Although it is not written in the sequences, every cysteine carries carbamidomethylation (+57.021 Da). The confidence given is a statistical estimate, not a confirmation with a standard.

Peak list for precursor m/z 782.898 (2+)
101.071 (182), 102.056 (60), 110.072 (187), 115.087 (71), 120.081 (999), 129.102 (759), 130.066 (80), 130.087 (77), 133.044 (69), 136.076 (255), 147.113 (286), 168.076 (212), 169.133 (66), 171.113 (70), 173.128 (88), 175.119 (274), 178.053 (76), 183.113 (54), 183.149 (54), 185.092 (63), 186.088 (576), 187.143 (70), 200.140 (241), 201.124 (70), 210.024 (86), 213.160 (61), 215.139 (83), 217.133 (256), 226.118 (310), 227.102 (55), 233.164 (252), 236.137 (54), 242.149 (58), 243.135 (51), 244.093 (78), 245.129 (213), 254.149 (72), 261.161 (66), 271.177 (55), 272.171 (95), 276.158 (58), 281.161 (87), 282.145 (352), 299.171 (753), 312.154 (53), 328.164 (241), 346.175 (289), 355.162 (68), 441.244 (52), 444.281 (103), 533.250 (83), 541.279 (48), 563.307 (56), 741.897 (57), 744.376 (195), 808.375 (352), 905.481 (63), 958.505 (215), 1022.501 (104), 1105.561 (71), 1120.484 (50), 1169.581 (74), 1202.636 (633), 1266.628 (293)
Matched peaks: 175.119 -> y1 | 272.171 -> y2 | 533.250 -> y5 | 808.375 -> y7 | 1022.501 -> y9 | 1169.581 -> y10 | 1266.628 -> y11 | 186.088 -> b2 | 299.171 -> b3 | 744.376 -> y7-64 | 958.505 -> y9-64 | 1202.636 -> y11-64 | 168.076 -> b2-18 | 281.161 -> b3-18 | 282.145 -> b3-17 | 101.071 -> a1 | 271.177 -> a3 | 171.113 -> internal GL | 187.143 -> internal TI-28 | 215.139 -> internal TI | 217.133 -> internal PF-28 | 233.164 -> internal IF-28 | 245.129 -> internal PF | 261.161 -> internal IF | 328.164 -> internal PFT-18 | 346.175 -> internal PFT | 120.081 -> imm. F
Top hit: QGLPFTIFQGGM(ox)PR
Confidence: 0.99
Organism: Homo sapiens
Measured neutral mass: 1563.781 Da
Order taken from the database: Q1-G2, T6-I7, F8-Q9, G10-M12

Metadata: The sample originates from Homo sapiens. Sample conditions: material: colon tissue; method: LC-MS/MS, Q Exactive HF. The proteins were cleaved with trypsin. The fragmentation method was HCD.